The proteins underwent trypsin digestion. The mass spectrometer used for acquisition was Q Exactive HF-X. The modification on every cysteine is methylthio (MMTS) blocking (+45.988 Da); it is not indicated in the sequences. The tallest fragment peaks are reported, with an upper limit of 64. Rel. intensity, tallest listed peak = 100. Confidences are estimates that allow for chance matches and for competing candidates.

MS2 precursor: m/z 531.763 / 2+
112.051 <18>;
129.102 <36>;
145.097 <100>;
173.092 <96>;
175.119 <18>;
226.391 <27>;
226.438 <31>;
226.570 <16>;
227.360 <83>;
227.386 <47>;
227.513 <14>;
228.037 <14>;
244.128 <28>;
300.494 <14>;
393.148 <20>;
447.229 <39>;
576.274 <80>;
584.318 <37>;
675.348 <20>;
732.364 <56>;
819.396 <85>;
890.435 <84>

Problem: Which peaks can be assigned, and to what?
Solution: 175.119 -> y1; 447.229 -> y4; 576.274 -> y5; 675.348 -> y6; 732.364 -> y7; 819.396 -> y8; 890.435 -> y9; 173.092 -> b2; 244.128 -> b3; 145.097 -> a2

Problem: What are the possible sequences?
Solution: TAASGVEANSR (confidence 99%)

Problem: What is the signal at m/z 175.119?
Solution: Identity of m/z 175.119: y1 - the last residue (R), charge 1+.

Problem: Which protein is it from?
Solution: PDZ and LIM domain protein 1 (PDLIM1, O00151), residues 167 to 177.